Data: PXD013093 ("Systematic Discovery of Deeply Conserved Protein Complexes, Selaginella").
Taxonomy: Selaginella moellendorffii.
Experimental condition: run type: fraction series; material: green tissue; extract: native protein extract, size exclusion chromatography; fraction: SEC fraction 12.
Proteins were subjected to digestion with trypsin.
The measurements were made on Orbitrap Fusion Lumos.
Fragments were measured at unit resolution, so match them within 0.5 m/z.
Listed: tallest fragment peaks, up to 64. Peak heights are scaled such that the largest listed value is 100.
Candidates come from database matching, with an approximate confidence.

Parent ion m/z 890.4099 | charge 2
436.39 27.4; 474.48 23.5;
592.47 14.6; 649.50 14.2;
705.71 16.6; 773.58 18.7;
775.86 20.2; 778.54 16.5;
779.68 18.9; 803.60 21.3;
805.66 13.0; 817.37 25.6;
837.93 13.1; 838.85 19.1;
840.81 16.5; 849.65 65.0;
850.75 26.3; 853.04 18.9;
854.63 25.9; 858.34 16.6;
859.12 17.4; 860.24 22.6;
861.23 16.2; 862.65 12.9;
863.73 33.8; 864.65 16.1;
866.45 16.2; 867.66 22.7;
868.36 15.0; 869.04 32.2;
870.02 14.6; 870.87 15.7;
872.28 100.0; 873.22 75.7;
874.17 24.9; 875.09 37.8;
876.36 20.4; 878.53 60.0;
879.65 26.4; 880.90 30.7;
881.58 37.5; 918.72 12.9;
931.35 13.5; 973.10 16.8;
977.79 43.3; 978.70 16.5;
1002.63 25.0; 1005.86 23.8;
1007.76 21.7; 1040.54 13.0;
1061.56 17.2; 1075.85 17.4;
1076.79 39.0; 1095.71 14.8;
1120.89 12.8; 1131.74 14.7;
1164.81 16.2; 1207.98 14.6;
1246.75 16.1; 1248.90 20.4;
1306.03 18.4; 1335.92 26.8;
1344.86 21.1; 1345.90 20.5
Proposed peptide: SDLESGDVQAENVGFGR
Estimated confidence: 99%
Alternatives: none in contention
Formula: C73H114N22O30; Calculated mass: 1778.8071 Da; Mass error: -1.1 ppm; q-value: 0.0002
Explained peaks: 436.39 y4 | 649.50 y6 | 778.54 y7 | 803.60 b8 | 849.65 y8 | 850.75 y8 iso1 | 881.58 precursor-H2O^2 | 977.79 y9 | 978.70 y9 iso1 | 1002.63 b10 | 1076.79 y10 | 1131.74 b11 | 1248.90 y12 | 1335.92 y13 | 1344.86 b13 | 1345.90 b13 iso1